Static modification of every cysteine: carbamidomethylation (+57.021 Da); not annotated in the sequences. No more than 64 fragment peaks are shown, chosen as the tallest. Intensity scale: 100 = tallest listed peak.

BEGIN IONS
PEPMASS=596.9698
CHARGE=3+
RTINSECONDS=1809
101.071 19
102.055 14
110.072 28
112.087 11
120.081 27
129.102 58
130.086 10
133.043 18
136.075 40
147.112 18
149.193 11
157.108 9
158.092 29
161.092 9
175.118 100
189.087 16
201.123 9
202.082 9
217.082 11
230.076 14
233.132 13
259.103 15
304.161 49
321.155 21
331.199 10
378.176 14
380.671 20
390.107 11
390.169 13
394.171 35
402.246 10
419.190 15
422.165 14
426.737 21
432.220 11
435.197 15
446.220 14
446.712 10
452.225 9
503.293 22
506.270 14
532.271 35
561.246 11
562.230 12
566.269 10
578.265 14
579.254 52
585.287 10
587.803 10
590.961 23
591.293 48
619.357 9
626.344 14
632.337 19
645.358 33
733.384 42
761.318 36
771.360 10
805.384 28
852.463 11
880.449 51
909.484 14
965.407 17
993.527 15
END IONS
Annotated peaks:
175.118  y1+ +R
402.246  y3+ +IN
503.293  y4+ +T
632.337  y5+ +E
733.384  y6+ +T
880.449  y7+ +F
993.527  y8+ +I
157.108  y1-H2O+
432.220  y7-NH3++
390.169  b7-NH3++
446.220  b8-H2O++
446.712  b8-NH3++
101.071  a1+
158.092  a2+
590.961  prec-H2O+++
591.293  prec-NH3+++
102.055  imm. E
110.072  imm. H
112.087  imm. R-NH3
120.081  imm. F
Assignment: QGESEKHIFTETINR
Chance of being right: 0.99
Mods: none | Elemental formula: C76H121N23O27 | Theoretical neutral mass: 1787.8802 Da | Bonds covered: 7 of 14 | Protein: Dynein axonemal heavy chain 8 (DNAH8, Q96JB1) | Position in protein: 80-94 | Observed mass: 1787.888 Da | Order taken from the database: Q1-H7, I13-N14

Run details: Taxon: Homo sapiens. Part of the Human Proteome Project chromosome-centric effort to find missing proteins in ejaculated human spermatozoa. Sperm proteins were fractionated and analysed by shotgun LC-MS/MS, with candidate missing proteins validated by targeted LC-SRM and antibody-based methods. Recorded for this sample: material: ejaculated spermatozoa. Peptides were produced with trypsin as the protease. Fragment ions were generated by HCD.